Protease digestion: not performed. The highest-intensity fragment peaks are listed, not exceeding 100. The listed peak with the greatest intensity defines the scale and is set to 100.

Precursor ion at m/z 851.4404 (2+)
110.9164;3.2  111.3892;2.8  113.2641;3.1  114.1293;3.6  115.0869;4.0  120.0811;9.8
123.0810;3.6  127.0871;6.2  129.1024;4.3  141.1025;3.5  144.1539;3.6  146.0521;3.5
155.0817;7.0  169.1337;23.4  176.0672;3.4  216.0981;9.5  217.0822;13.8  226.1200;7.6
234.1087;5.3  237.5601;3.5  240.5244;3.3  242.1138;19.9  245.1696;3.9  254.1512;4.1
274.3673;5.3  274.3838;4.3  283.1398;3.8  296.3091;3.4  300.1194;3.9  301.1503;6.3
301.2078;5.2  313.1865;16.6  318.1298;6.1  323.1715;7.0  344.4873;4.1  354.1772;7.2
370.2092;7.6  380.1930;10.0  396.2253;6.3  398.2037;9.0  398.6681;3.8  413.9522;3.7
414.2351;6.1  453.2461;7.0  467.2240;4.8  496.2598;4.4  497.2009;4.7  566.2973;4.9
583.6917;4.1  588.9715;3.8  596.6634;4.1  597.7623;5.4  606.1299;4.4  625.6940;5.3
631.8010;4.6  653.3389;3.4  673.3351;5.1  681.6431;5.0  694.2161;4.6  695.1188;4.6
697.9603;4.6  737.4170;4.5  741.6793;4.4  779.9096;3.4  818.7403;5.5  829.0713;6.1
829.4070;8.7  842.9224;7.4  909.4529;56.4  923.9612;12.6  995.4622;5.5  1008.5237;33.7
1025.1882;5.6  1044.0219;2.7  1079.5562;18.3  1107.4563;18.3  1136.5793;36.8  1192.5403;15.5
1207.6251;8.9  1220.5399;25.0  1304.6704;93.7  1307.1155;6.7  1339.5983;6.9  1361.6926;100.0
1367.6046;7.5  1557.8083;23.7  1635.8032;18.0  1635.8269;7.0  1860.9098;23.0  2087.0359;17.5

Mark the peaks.
y3 (301.15), y10 (909.45), y11 (1008.52), y12 (1079.56), y13 (1136.58), y14 (1207.63), y15 (1304.67), y16 (1361.69), y18 (1557.81), b3 (242.11), b5 (398.20), b7 (566.30), y3-18 (283.14), b4-18 (323.17), b5-18 (380.19), a5 (370.21), p-17^2+ (842.92), int(GP-28) (127.09), int(GP) (155.08), int(PQ) (226.12), int(GPV) (254.15), int(PAGAV) (396.23), int(PAGAVG) (453.25), int(PSGPQ) (467.22)

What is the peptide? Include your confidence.
SGPVGPAGAVGPRGPSGPQG
Confidence: very high, 99%

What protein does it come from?
Collagen alpha-2(I) chain (COL1A2, P08123), residues 984 to 1003.

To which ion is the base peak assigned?
That's y16 at m/z 1361.6926, in other words the last 16 residues (GPAGAVGPRGPSGPQG), charge 1+.

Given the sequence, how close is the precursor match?
The theoretical m/z is 851.4370, which gives an error of +4.0 ppm.

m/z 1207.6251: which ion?
m/z 1207.6251 is assigned as y14, that is, the last 14 residues (AGAVGPRGPSGPQG), charge 1+.